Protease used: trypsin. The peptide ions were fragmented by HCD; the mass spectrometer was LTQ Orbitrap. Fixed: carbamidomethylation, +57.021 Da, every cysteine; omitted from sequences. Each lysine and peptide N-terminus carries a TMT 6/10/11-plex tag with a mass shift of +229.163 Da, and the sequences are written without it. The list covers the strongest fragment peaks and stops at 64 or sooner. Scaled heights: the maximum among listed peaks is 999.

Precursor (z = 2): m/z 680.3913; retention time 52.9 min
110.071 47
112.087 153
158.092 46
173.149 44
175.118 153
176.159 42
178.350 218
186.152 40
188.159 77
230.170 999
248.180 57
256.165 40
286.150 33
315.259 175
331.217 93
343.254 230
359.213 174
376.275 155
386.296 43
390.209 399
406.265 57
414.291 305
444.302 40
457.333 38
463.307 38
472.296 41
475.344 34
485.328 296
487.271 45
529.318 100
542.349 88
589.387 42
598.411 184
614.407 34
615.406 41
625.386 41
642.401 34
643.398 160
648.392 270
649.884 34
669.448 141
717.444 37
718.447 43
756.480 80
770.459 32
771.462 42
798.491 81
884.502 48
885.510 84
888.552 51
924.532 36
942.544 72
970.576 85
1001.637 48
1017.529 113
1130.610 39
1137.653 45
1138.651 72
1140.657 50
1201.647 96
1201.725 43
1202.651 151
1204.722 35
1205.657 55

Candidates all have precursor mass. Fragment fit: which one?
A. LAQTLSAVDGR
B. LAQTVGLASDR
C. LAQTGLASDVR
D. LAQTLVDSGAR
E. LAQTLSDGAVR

D, peptide LAQTLVDSGAR.

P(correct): 0.99
Annotated peaks:
- Imm-R-NH3, 112.087
- y1-NH3, 158.092
- y1, 175.118
- whole tag, 230.170
- y3-NH3, 286.150
- a1, 315.259
- b1, 343.254
- a2, 386.296
- y4, 390.209
- b2, 414.291
- b3, 542.349
- a4, 615.406
- b4-H2O, 625.386
- b4, 643.398
- b5, 756.480
- b7, 970.576
- y10, 1017.529
Probably co-isolated: EIGIQNVK, 2+, precursor 679.92. Ions: y1 376.275, b2 472.296, y2 475.344, b3 529.318, y3 589.387, b4 642.401, y4 717.444, b5 770.459, b6 884.502